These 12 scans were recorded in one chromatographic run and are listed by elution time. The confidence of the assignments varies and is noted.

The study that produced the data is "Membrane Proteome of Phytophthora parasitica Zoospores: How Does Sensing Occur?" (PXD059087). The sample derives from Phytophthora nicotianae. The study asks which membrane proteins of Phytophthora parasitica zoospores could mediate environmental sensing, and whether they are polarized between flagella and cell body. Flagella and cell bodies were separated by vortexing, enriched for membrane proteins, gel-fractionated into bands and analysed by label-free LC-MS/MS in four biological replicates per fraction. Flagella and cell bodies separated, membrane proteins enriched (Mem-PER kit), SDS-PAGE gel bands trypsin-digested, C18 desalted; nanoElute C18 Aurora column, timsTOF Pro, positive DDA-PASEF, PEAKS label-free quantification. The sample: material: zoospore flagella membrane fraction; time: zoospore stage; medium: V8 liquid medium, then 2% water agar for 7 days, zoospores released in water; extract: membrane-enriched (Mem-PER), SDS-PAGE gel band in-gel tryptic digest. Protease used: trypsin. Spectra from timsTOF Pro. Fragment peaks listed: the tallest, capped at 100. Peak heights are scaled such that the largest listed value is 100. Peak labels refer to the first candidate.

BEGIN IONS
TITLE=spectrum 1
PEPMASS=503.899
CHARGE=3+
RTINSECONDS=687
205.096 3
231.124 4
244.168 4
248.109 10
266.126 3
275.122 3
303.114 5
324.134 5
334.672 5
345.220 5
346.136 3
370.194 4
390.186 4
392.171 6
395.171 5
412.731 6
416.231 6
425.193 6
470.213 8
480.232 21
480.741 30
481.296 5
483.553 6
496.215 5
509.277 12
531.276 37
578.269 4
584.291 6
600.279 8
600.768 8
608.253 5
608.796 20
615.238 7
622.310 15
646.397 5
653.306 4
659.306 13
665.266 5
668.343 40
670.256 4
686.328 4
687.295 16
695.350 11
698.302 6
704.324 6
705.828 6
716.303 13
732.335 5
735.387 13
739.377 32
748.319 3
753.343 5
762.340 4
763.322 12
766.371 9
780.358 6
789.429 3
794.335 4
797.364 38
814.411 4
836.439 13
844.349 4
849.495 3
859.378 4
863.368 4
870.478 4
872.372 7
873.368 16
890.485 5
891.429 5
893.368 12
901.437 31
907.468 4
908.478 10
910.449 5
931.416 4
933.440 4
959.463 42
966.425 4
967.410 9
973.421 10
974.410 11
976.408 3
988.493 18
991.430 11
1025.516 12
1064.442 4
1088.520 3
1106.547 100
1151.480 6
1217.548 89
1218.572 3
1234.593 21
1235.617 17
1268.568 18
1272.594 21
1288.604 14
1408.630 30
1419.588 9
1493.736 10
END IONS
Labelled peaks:
ion	m/z
y2	244.168
y3	345.220
y5	531.276
y6	668.343
y6²⁺	334.672
y7	739.377
y7²⁺	370.194
y9	959.463
y9²⁺	480.232
y10	1106.547
y11	1234.593
y12	1408.630
b5	608.253
y10-H2O	1088.520
y11-NH3	1217.548
y11-H2O²⁺	608.796
a2	248.109
int(C(pam)Q)	303.114
int(HAD)	324.134
int(AHAD)	395.171
Possible peptides:
#1 TC(pam)QFGYAHADTPK: 70%
Precursor neutral mass: 1508.675 Da

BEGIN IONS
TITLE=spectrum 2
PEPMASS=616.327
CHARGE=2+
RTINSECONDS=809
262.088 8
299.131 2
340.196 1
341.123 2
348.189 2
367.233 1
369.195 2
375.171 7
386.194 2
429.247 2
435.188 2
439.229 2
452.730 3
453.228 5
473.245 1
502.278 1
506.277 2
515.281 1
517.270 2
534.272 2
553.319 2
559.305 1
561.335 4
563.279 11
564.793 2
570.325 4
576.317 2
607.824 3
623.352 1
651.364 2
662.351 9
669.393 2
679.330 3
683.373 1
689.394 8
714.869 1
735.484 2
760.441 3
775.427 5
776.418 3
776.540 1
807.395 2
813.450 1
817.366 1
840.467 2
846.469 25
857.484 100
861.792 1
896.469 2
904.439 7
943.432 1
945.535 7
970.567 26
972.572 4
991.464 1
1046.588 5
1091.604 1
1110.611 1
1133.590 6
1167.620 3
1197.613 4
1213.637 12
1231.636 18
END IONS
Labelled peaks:
ion	m/z
y5	561.335
y6	689.394
y8	857.484
y8²⁺	429.247
y9	970.567
y10²⁺	559.305
b2	262.088
b3	375.171
Possible peptides:
#1 NM(ox)LPAQSTVVR: 99%
Cleavages seen: 5 of 10
Precursor neutral mass: 1230.639 Da

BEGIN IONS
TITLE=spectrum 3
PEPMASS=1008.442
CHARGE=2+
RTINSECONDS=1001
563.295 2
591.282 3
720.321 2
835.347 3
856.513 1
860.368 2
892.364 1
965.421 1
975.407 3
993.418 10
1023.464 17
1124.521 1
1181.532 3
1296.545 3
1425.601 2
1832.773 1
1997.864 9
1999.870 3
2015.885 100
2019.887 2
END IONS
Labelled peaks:
ion	m/z
y9	1023.464
y10	1124.521
y11	1181.532
y12	1296.545
y13	1425.601
b5	591.282
b6	720.321
b7	835.347
b8	892.364
b9	993.418
b9-H2O	975.407
a9	965.421
precursor	2015.885
Possible peptides:
#1 GQIEYEDGTPC(cam)TTSQMAK: 90%
Cleavages seen: 5 of 17
Precursor neutral mass: 2014.869 Da
Termini: one end was not made by the enzyme

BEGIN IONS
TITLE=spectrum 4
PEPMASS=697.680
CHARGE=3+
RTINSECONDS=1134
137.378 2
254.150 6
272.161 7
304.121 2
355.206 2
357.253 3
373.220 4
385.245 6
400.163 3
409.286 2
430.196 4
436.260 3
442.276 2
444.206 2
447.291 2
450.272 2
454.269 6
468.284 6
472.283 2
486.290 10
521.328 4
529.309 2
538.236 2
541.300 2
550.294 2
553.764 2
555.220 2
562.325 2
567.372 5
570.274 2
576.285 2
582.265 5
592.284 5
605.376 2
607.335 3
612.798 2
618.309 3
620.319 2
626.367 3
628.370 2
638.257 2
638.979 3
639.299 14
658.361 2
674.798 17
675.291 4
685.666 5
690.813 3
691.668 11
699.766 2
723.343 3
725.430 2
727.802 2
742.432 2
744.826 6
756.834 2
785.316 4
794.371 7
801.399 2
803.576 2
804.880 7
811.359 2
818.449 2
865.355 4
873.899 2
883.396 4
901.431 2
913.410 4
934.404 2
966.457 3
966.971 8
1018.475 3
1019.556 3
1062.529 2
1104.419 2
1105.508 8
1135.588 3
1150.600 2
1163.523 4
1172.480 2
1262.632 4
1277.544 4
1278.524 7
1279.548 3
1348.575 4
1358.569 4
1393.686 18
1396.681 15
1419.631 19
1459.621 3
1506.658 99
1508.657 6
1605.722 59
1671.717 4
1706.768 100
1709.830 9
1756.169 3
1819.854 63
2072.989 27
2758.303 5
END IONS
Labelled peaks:
ion	m/z
y9	1018.475
y10	1105.508
y12	1277.544
y13	1348.575
y13²⁺	674.798
y14	1419.631
y15	1506.658
y16	1605.722
y17	1706.768
y18	1819.854
y19²⁺	966.971
b3	272.161
b4	385.245
b5	486.290
y15-H2O²⁺	744.826
y16-H2O²⁺	794.371
y18-H2O²⁺	901.431
b3-H2O	254.150
b5-H2O	468.284
b8-H2O	725.430
b19-H2O²⁺	913.410
a4	357.253
precursor-H2O³⁺	691.668
Possible peptides:
#1 GTLLTVSAADGSTHAC(cam)VSDTK: 99%
Cleavages seen: 10 of 20
Protein's organism: Phytophthora nicotianae
Precursor neutral mass: 2090.018 Da
Termini: one end was not made by the enzyme

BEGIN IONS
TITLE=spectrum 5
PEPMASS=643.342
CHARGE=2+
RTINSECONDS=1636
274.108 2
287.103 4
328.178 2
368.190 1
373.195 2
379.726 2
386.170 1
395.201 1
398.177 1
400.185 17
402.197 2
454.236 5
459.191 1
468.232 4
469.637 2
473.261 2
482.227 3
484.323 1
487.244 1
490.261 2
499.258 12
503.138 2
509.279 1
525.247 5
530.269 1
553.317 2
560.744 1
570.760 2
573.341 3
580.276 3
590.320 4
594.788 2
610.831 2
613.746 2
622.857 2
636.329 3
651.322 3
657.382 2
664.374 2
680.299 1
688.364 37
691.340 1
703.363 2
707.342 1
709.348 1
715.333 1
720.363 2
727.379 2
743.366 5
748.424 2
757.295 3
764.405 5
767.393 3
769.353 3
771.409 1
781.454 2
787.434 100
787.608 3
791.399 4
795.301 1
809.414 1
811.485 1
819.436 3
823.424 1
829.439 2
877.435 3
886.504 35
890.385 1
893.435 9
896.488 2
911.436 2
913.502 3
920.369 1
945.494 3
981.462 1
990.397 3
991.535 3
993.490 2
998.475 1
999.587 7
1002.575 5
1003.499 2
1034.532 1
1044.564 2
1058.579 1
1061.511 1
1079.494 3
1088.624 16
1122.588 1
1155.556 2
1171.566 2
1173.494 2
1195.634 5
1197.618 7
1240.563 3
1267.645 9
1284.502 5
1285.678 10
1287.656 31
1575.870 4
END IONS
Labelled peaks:
ion	m/z
y5	573.341
y6	688.364
y7	787.434
y8	886.504
y9	999.587
b3	287.103
b4	400.185
b5	499.258
b10	998.475
b5-NH3	482.227
b10-NH3	981.462
precursor	1285.678
Possible peptides:
#1 DGNLVVN(deam)GEVIR: 99%
Cleavages seen: 6 of 11
Protein's organism: Phytophthora nicotianae
Precursor neutral mass: 1284.669 Da

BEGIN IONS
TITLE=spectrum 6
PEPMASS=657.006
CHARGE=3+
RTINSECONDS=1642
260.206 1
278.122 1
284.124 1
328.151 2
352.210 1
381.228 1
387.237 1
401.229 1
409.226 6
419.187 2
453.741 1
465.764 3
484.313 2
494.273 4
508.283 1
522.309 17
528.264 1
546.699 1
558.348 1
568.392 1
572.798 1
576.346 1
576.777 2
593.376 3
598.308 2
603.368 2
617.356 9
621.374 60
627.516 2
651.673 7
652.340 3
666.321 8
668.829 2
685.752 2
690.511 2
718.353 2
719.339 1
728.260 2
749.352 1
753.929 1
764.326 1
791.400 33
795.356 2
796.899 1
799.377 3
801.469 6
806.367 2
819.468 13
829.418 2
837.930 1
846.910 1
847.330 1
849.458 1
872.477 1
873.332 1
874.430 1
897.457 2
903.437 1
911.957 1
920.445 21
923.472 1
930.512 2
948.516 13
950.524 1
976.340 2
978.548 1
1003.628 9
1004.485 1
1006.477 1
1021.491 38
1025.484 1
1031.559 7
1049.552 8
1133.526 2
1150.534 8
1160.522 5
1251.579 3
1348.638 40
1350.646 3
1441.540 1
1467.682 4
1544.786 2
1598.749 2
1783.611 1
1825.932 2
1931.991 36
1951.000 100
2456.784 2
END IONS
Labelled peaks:
ion	m/z
y5	617.356
y6	791.400
y7	920.445
y8	1021.491
y9	1150.534
y10	1251.579
y11	1348.638
b4	409.226
b5	522.309
b6	621.374
b8	819.468
b9	948.516
b10	1049.552
b13	1467.682
b16²⁺	911.957
y4-H2O	484.313
y15-NH3²⁺	897.457
b3-H2O	278.122
b6-H2O	603.368
b8-H2O	801.469
b8-H2O²⁺	401.229
b9-H2O	930.512
b9-H2O²⁺	465.764
b10-H2O	1031.559
a4	381.228
a6	593.376
int(PTE)	328.151
Possible peptides:
#1 ASHILVPTETEC(pam)DEILK: 90%
Cleavages seen: 11 of 16
Precursor neutral mass: 1967.996 Da

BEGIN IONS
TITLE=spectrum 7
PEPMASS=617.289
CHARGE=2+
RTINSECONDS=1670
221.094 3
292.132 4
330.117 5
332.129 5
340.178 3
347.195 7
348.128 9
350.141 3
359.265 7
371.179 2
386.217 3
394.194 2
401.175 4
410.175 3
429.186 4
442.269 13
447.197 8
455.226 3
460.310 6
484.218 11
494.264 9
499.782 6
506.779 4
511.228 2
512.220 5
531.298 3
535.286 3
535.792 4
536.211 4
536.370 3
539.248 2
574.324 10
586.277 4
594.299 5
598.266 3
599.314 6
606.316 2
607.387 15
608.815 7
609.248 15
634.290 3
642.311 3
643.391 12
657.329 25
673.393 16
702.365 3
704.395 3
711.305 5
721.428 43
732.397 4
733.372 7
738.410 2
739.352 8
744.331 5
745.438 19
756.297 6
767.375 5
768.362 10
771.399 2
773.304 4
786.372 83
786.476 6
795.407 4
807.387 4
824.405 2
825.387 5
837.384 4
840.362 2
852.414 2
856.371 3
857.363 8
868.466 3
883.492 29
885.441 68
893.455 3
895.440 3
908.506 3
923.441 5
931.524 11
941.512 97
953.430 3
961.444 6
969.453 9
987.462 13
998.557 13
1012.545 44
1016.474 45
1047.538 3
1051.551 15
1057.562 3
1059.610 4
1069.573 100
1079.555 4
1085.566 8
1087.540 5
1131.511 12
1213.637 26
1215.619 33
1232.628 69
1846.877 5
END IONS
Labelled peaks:
ion	m/z
y3	347.195
y4	494.264
y5	657.329
y6	786.372
y7	885.441
y8	1016.474
y9	1131.511
b3	348.128
b4	447.197
y6-H2O	768.362
b3-H2O	330.117
b4-H2O	429.186
Possible peptides:
#1 TDMVEYFAEK selected as M+1: 99%
Cleavages seen: 7 of 9
Precursor neutral mass: 1232.563 Da (M+1 peak)

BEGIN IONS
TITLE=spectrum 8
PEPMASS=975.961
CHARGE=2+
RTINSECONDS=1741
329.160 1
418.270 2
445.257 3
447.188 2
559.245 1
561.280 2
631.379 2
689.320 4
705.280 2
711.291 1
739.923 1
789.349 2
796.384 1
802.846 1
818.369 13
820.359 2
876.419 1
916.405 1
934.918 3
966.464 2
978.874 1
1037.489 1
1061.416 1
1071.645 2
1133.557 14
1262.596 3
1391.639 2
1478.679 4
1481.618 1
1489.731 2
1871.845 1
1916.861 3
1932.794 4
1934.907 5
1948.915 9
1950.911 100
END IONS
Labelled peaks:
ion	m/z
y4	418.270
y6	631.379
y10	1133.557
y11	1262.596
y12	1391.639
y13	1478.679
y14²⁺	796.384
b6	689.320
b7	818.369
precursor	1950.911
Possible peptides:
#1 MLDLSEEPM(ox)EENVALSK: 85%
Cleavages seen: 7 of 16
Precursor neutral mass: 1949.907 Da
Termini: one end was not made by the enzyme

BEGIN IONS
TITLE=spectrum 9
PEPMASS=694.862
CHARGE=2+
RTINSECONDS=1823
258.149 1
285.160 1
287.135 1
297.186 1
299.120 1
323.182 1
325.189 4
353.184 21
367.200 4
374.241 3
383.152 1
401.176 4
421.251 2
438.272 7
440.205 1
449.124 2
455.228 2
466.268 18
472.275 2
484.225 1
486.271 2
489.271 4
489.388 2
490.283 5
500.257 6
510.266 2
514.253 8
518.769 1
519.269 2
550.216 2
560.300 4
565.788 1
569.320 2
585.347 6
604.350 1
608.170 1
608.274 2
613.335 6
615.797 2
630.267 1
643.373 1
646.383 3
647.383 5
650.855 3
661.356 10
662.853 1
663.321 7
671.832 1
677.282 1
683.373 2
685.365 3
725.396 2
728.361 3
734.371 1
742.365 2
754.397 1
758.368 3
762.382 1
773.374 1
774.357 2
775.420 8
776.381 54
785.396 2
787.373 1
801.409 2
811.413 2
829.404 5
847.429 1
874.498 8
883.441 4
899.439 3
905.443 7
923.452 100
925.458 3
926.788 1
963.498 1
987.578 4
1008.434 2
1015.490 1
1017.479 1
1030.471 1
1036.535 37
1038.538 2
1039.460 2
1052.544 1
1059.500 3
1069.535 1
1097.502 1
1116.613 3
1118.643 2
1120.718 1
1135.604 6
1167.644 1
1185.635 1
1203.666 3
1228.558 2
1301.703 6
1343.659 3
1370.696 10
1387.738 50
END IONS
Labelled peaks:
ion	m/z
y3	374.241
y4	489.271
y5	560.300
y6	661.356
y7	776.381
y8	923.452
y9	1036.535
y9²⁺	518.769
y10	1135.604
b4	353.184
b5	466.268
b6	613.335
b7	728.361
b8	829.404
b10	1015.490
y2-NH3	258.149
y7-H2O	758.368
y8-H2O	905.443
y9-NH3²⁺	510.266
b8-H2O	811.413
a4	325.189
a5	438.272
Possible peptides:
#1 D(-h2o)GVVLFDTADVQK: 85%
Cleavages seen: 8 of 12
Precursor neutral mass: 1387.709 Da

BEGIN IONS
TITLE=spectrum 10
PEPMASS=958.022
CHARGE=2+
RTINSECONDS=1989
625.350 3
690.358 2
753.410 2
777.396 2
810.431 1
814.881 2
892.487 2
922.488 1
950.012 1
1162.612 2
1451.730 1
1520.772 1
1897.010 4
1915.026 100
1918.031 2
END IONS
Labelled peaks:
ion	m/z
y12	1162.612
y15	1520.772
y18²⁺	922.488
b6	625.350
b7	753.410
b8	810.431
Possible peptides:
#1 APLLTEQGSGAEILVTGMK: 90%
Cleavages seen: 5 of 18
Protein's organism: Phytophthora nicotianae
Precursor neutral mass: 1914.029 Da
Termini: one end was not made by the enzyme

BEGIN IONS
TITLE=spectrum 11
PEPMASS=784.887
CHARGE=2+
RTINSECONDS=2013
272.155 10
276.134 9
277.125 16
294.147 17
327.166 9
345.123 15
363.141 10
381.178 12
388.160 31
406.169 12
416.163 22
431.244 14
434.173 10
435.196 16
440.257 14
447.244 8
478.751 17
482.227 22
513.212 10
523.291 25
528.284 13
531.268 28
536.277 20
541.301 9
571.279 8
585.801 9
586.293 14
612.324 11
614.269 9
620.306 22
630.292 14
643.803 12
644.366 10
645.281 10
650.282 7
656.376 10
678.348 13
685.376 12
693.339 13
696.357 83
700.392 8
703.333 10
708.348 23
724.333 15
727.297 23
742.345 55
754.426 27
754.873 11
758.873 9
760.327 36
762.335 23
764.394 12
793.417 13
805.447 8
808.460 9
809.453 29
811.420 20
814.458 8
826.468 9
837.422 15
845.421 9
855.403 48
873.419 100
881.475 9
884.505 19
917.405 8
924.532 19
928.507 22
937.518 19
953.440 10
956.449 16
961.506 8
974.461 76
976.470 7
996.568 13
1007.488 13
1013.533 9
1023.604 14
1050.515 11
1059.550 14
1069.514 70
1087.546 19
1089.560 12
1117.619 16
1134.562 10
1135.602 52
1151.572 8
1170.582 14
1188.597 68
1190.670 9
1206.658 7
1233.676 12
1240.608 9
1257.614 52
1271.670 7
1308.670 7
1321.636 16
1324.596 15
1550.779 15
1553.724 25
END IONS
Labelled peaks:
ion	m/z
y2	294.147
y3	381.178
y4	482.227
y6	696.357
y7	809.453
y10	1135.602
y11	1206.658
b4	434.173
b7	760.327
b8	873.419
b9	974.461
b10	1087.546
b11	1188.597
y2-H2O	276.134
y6-H2O	678.348
b3-H2O	345.123
b4-H2O	416.163
b5-H2O	513.212
b6-H2O	614.269
b8-H2O	855.403
b9-H2O	956.449
b11-H2O	1170.582
b12-H2O	1257.614
a8	845.421
a10	1059.550
int(PTQ)	327.166
int(PTQIT)	541.301
Possible peptides:
#1 TC(cam)TAPTQITLTSQF: 99%
Cleavages seen: 8 of 13
Precursor neutral mass: 1567.759 Da
Termini: one end was not made by the enzyme

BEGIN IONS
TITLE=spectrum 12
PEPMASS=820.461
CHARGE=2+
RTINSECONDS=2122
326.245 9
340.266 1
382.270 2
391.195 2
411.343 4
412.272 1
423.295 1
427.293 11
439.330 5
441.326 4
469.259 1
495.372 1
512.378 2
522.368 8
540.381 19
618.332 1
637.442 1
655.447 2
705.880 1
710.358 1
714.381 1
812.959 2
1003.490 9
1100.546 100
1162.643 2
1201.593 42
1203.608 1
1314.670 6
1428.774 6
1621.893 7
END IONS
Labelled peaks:
ion	m/z
y3	391.195
y8	1003.490
y9	1100.546
y10	1201.593
y11	1314.670
y12²⁺	714.381
b3	326.245
b4	439.330
b5	540.381
b5-H2O	522.368
int(PPC(pam)IID)	710.358
Possible peptides:
#1 VLLITPPC(pam)IIDSER: 35%
Precursor neutral mass: 1638.907 Da